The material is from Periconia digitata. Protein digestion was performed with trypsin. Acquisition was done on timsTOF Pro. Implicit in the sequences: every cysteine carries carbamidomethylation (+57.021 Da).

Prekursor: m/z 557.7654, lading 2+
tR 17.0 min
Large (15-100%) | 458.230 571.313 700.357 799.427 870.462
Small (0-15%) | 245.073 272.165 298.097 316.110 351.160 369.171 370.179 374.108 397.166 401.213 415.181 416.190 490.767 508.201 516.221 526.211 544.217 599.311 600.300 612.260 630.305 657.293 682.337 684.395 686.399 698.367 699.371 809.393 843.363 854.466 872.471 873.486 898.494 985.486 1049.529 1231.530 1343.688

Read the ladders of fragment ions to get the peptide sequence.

The neutral mass of the precursor (m/z 557.7654, 2+) is 1113.516 Da.

The y series is read from the C-terminus and starts from water plus a proton (19.018):
y2 272.165: +253.147 = a gap that fits P + R (order open)
y3 401.213: +129.048 = E
y4 458.230: +57.017 = G
y5 571.313: +113.083 = L/I
y6 700.357: +129.044 = E
y7 799.427: +99.070 = V
y8 870.462: +71.035 = A
y9 985.486: +115.024 = D
MH+ exceeds the last y ion by 129.04, corresponding to E

b series (read from the N-terminus; start 1.007, a proton):
b2 245.073: +244.066 = a gap that fits D + E (order open)
b3 316.110: +71.037 = A
b4 415.181: +99.071 = V
b5 544.217: +129.036 = E
b6 657.293: +113.076 = L/I
b(n) 843.363: +186.070 = a gap that fits W, or A + D, or E + G (order open)
MH+ - H2O - last b ion: 253.15 = a gap that fits P + R (order open)

These steps get as far as EDAVELGE<gap 253.147>, leaving the gaps open. L stands for leucine or isoleucine, which have the same mass.

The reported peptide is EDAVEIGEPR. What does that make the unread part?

253.147 = PR (calculated 253.154)
Whole peptide: calculated 1113.530 Da, measured 1113.516.

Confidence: 0.99
Identified fragments:
- y2, 272.165
- y3, 401.213
- y4, 458.230
- y5, 571.313
- y6, 700.357
- y7, 799.427
- y8, 870.462
- y9, 985.486
- b2, 245.073
- b3, 316.110
- b4, 415.181
- b5, 544.217
- b6, 657.293
- b8, 843.363
- y6-H2O, 682.337
- b3-H2O, 298.097
- b4-H2O, 397.166
- b5-H2O, 526.211
- a5, 516.221